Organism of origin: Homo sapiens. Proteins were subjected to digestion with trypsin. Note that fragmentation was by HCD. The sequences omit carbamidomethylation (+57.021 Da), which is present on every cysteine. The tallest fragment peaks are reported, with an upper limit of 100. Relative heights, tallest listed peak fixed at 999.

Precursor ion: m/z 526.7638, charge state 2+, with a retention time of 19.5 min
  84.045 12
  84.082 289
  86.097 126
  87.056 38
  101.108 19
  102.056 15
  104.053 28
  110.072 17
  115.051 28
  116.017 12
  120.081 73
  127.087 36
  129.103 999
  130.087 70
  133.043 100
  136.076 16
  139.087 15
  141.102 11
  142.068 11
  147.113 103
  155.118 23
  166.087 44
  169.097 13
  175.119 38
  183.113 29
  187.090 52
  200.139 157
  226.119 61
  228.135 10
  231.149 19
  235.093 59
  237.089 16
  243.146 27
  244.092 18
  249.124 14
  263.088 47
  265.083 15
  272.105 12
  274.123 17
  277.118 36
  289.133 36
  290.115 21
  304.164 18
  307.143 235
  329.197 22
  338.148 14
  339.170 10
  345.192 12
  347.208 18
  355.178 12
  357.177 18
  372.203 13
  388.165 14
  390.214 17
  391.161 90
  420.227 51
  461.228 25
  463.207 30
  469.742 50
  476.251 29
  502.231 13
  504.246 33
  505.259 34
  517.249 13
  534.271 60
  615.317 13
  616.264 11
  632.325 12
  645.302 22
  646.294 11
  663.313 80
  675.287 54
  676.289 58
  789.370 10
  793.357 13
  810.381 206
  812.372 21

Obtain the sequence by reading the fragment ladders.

A precursor at m/z 526.7638 with charge 2+ means a neutral mass of 1051.513 Da.

y-ion ladder, read starting at the C-terminus, from H2O plus a proton (19.018):
y1 147.113: +128.095 = K
y2 307.143: +160.030 = C(+57.02)
y3 420.227: +113.084 = L/I
y4 534.271: +114.044 = N
y5 663.313: +129.042 = E
y6 810.381: +147.068 = F
Spacing between the final y ion and MH+: 242.14 = a gap that could be E + L/I, or K + N

The b ladder begins at 1.007 (a proton) and is read from the N-terminus:
b? 115.051: +114.044 = tentatively N, or G + G
b? 243.146: +128.095 = K
b? 390.214: +147.068 = F

Together the steps give (114.044 Da)KFENLCK, with each open stretch written as its mass. Each L may be isoleucine.

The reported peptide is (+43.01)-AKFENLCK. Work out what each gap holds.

114.044 Da is (+43.01)-A, whose residues add up to 114.043.
The whole peptide comes to 1051.512 Da, against 1051.513 measured.

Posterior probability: 0.99
Peak identities:
y1	147.113
y2	307.143
y3	420.227
y4	534.271
y5	663.313
y6	810.381
y7(2+)	469.742
b1	115.051
b2	243.146
b3	390.214
y1-H2O	129.103
y1-NH3	130.087
y2-H2O	289.133
y2-NH3	290.115
y4-NH3	517.249
y5-H2O	645.302
y6-NH3	793.357
y7-NH3(2+)	461.228
b2-NH3	226.119
b3-H2O	372.203
b4-NH3	502.231
a1	87.056
internal ENL	357.177
internal NLC	388.165
internal FEN	391.161
internal FENL	504.246
Imm-E-H2O	84.045
Imm-K-NH3	84.082
Imm-L/I	86.097
Imm-K	101.108
Imm-E	102.056
Imm-F	120.081
Imm-C(cam)	133.043